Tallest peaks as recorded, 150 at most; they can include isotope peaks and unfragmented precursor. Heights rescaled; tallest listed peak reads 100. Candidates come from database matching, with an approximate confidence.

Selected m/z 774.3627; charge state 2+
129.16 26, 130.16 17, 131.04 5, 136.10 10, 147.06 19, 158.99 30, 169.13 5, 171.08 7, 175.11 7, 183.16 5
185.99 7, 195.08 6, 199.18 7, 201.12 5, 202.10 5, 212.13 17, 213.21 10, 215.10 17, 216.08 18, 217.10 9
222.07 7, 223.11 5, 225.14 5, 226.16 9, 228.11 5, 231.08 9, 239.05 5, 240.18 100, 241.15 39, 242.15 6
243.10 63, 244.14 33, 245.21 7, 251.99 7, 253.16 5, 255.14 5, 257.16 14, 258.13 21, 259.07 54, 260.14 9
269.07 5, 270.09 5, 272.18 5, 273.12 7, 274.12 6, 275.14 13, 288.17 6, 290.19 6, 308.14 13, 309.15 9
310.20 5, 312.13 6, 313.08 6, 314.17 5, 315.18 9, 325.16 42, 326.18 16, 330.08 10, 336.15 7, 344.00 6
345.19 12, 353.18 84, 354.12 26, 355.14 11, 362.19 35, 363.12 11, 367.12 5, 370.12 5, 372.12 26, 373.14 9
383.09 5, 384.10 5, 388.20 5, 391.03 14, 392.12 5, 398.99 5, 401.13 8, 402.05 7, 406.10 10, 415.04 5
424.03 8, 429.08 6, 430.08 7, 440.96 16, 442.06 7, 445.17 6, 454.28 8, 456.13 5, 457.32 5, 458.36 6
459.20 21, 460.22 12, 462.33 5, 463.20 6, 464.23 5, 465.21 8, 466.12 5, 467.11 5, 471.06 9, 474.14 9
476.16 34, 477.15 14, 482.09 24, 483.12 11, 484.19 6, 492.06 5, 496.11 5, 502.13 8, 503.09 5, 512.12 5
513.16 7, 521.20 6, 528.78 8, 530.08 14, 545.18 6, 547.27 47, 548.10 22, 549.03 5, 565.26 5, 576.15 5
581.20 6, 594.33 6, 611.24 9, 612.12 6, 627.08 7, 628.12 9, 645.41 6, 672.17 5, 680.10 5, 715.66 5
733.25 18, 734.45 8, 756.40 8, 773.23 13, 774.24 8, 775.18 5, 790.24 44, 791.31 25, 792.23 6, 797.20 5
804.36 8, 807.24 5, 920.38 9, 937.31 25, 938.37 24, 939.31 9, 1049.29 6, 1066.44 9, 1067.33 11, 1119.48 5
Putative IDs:
1. [Ammonia-loss]-QQLEEFGWANSQK [0.99]
PTMs: ammonia loss on the N-terminus
Elemental formula: C69H98N18O23
Error: +3.6 ppm
Intensity explained: 42%
Bond coverage: 11 of 12
Protein: Dual specificity protein phosphatase 15 (Dusp15, Q8R4V2)
Position in protein: 133-145
Organism: Mus musculus
Residues the ladder does not order: Q1-Q2
Labelled peaks:
- 147.06: y1
- 158.99: imm. W
- 212.13: a2
- 222.07: b2-H2O
- 240.18: b2
- 257.16: y2-H2O
- 258.13: y2-NH3
- 275.14: y2
- 325.16: a3
- 336.15: b3-NH3
- 345.19: y3-NH3
- 353.18: b3
- 354.12: b3 13C
- 362.19: y3
- 363.12: y3 13C
- 454.28: a4
- 459.20: y4-NH3
- 465.21: b4-NH3
- 476.16: y4
- 477.15: y4 13C
- 482.09: b4
- 483.12: b4 13C
- 547.27: y5
- 548.10: y5 13C
- 611.24: b5
- 733.25: y6
- 734.45: y6 13C
- 790.24: y7
- 791.31: y7 13C
- 797.20: b7-H2O
- 920.38: y8-NH3
- 937.31: y8
- 1066.44: y9

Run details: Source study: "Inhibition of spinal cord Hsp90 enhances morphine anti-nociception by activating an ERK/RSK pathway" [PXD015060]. The material is from Mus musculus. The sample: material: spinal cord lysate; extract: SDS-PAGE gel slice, in-gel trypsin digest. Source instrument: Orbitrap Fusion Lumos. Low-resolution MS/MS; allow 0.5 m/z on fragment masses.